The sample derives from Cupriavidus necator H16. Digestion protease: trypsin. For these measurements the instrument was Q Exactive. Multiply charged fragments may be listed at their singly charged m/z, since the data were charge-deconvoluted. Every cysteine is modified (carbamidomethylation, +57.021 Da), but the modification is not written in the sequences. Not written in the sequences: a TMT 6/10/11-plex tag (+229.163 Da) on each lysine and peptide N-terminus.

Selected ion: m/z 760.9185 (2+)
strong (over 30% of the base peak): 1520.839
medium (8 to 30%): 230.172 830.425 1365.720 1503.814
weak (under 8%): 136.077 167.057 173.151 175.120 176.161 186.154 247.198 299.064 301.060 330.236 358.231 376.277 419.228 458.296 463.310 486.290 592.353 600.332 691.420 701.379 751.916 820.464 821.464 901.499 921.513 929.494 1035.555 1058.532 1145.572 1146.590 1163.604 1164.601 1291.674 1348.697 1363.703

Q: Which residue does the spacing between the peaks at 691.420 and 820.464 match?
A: The peaks are 129.044 apart, matching glutamate (E) with residue mass 129.043.

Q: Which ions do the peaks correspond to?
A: {"376.277": "y1", "463.310": "y2", "592.353": "y3", "691.420": "y4", "820.464": "y5", "921.513": "y6", "1035.555": "y7", "1163.604": "y8", "358.231": "b1", "486.290": "b2", "600.332": "b3", "701.379": "b4", "830.425": "b5", "929.494": "b6", "1058.532": "b7", "1145.572": "b8", "1146.590": "y8-NH3", "330.236": "a1", "458.296": "a2", "901.499": "a6", "751.916": "p-H2O++", "1520.839": "p", "230.172": "cleaved tag", "1164.601": "y8 isotope"}

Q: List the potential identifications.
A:
  QQNTEVESK (high)

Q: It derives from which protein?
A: RNA polymerase sigma factor RpoD (rpoD, A0AAE5ZF55), residues 103 to 111 (shared; other genes: 1).

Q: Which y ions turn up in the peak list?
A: y1, y2, y3, y4, y5, y6, y7 and y8.

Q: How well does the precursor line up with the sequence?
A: Against the calculated m/z of 760.9197, the error is -1.5 ppm.

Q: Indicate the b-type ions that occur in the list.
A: b1, b2, b3, b4, b5, b6, b7 and b8.